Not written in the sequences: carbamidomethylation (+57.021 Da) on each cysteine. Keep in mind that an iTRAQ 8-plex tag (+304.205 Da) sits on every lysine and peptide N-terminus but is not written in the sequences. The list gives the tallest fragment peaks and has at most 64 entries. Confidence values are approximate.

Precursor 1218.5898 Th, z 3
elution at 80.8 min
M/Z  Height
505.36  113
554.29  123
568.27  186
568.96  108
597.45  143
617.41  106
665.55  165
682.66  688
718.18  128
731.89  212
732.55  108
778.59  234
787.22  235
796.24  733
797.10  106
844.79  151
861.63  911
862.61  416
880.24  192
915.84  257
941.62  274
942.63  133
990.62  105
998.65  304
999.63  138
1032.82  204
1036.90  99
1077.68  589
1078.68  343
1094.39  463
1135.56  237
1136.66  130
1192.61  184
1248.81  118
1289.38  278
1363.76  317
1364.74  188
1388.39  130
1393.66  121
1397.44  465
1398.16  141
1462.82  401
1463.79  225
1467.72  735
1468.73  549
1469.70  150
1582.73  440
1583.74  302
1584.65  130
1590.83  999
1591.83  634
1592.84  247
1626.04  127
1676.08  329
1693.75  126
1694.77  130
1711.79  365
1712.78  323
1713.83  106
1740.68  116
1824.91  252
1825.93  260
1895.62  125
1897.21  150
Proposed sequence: TVCIYGHLDVQPAALEDGW[+31.9898]DSEPFTLVER
P(correct): 0.90
Mods: dioxidation on W19
Molecular formula: C155[13C]7H245N40[15N]O53S
Bond coverage: 22 of 28
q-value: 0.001
Fragment assignments: 505.36 [b2] | 568.27 [b7++] | 617.41 [y5] | 665.55 [b3] | 682.66 [b9++] | 731.89 [b10++] | 778.59 [b4] | 796.24 [b11++] | 844.79 [b12++] | 861.63 [y7] | 862.61 [y7 iso1] | 915.84 [b14++] | 941.62 [b5] | 942.63 [b5 iso1] | 990.62 [y8] | 998.65 [b6] | 999.63 [b6 iso1] | 1032.82 [y18++] | 1036.90 [b16++] | 1077.68 [y9] | 1078.68 [y9 iso1] | 1094.39 [b17++] | 1135.56 [b7] | 1136.66 [b7 iso1] | 1192.61 [y10] | 1248.81 [b8] | 1289.38 [b20++] | 1363.76 [b9] | 1364.74 [b9 iso1] | 1388.39 [b22-H2O++] | 1393.66 [y11-NH3] | 1397.44 [b22++] | 1462.82 [b10] | 1463.79 [b10 iso1] | 1467.72 [y12] | 1468.73 [y12 iso1] | 1582.73 [y13] | 1583.74 [y13 iso1] | 1590.83 [b11] | 1591.83 [b11 iso1] | 1676.08 [b27++] | 1693.75 [y14-H2O] | 1694.77 [y14-H2O iso1] | 1711.79 [y14] | 1712.78 [y14 iso1] | 1740.68 [b28++] | 1824.91 [y15] | 1825.93 [y15 iso1]

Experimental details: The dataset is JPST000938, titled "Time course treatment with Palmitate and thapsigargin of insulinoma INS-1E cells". Origin (species): Rattus rattus. Recorded for this sample: material: INS-1E insulinoma cells; strain: INS-1E. Digestion was done with trypsin. Setup: LTQ Orbitrap Velos, CID. The fragment scans are low resolution (about ±0.5 m/z).